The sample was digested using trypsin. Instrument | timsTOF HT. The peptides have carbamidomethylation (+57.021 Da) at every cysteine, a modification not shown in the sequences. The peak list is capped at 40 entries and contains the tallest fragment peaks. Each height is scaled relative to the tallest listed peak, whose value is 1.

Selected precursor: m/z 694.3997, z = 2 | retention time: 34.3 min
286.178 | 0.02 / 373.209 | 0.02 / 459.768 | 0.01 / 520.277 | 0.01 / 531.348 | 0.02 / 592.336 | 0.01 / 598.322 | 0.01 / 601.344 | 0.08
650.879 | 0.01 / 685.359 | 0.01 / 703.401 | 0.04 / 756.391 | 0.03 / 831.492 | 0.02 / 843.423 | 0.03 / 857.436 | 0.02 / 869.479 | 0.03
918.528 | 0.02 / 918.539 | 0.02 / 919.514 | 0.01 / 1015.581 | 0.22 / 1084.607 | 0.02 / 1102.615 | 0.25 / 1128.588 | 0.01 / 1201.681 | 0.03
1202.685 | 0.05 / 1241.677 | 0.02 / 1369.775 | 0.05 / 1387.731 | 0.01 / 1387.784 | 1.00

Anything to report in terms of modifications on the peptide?
None.

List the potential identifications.
1. SVVSPSKGDLSALK	99%

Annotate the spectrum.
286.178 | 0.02 b3+ / 373.209 | 0.02 b4+ / 459.768 | 0.01 y9++ / 520.277 | 0.01 b11-H2O++ / 531.348 | 0.02 y5+ / 592.336 | 0.01 y12-H2O++ / 598.322 | 0.01 int PSKGDL / 601.344 | 0.08 y12++
650.879 | 0.01 y13++ / 685.359 | 0.01 n/a / 703.401 | 0.04 y7+ / 756.391 | 0.03 n/a / 831.492 | 0.02 y8+ / 843.423 | 0.03 n/a / 857.436 | 0.02 b9+ / 869.479 | 0.03 n/a
918.528 | 0.02 y9+ / 918.539 | 0.02 n/a / 919.514 | 0.01 n/a / 1015.581 | 0.22 y10+ / 1084.607 | 0.02 y11-H2O+ / 1102.615 | 0.25 y11+ / 1128.588 | 0.01 b12+ / 1201.681 | 0.03 y12+
1202.685 | 0.05 n/a / 1241.677 | 0.02 b13+ / 1369.775 | 0.05 n/a / 1387.731 | 0.01 n/a / 1387.784 | 1.00 precursor+

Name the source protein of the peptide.
Uncharacterized protein (D1632_04670, A0A3M7LD73), residues 79 to 92.

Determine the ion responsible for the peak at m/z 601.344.
That's y12++ at m/z 601.344, in other words the last 12 residues (VSPSKGDLSALK), charge 2+.

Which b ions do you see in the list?
b3, b4, b9, b12 and b13.